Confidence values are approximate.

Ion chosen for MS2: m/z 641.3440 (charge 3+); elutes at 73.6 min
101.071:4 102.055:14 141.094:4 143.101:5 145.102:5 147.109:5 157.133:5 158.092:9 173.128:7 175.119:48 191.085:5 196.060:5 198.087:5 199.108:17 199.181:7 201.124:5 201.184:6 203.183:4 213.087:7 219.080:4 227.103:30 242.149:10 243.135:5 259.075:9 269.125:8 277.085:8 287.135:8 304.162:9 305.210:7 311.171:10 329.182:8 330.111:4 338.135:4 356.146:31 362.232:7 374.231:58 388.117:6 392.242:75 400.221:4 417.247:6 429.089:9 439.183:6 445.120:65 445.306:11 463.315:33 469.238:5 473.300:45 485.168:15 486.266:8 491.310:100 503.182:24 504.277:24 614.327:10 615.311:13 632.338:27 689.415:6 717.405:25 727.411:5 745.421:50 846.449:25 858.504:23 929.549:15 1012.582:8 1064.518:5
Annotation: 175.12 y1 | 304.16 y2 | 417.25 y3 | 504.28 y4 | 632.34 y5 | 745.42 y6 | 858.50 y7 | 929.55 y8 | 392.24 b1 | 491.31 b2 | 717.41 b4 | 846.45 b5 | 1064.52 b7 | 158.09 y1-17 | 287.14 y2-17 | 400.22 y3-17 | 486.27 y4-18 | 614.33 y5-18 | 615.31 y5-17 | 727.41 y6-18 | 1012.58 y9-64 | 473.30 b2-18 | 463.32 a2 | 689.42 a4 | 173.13 internal SL-28 | 191.09 internal M(ox)A-28 | 199.11 internal PE-28 | 201.12 internal SL | 219.08 internal M(ox)A | 227.10 internal PE | 242.15 internal LQ | 243.14 internal LE | 259.08 internal EM(ox)-18 | 277.09 internal EM(ox) | 311.17 internal LQS-18 | 329.18 internal LQS | 338.14 internal PEE-18 | 356.15 internal PEE | 503.18 internal PEEM(ox) | 101.07 imm Q | 102.06 imm E | 305.21 tag ion
Ranked matches: {"(itraq8)-SVPEEM(ox)ALLQSLER": "99%"}
PTMs: an iTRAQ 8-plex tag on the N-terminus and oxidation on M6 | Formula: C75[13C]7H140N21[15N]O28S | Calculated mass: 1921.0133 Da | Precursor mass error: -1.6 ppm | Explained intensity: 76% | Bond coverage: 12 of 13 | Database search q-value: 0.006 | From protein: Leucine rich repeat containing 40 (Lrrc40, A0A8I6GL58) | Stretches of unproven order: P3-E4

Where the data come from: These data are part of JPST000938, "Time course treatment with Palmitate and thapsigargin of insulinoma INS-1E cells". The sample originates from Rattus rattus. Conditions of this sample: material: INS-1E insulinoma cells; strain: INS-1E. enzyme=trypsin. The instrument was LTQ Orbitrap Velos, and the fragmentation method was HCD.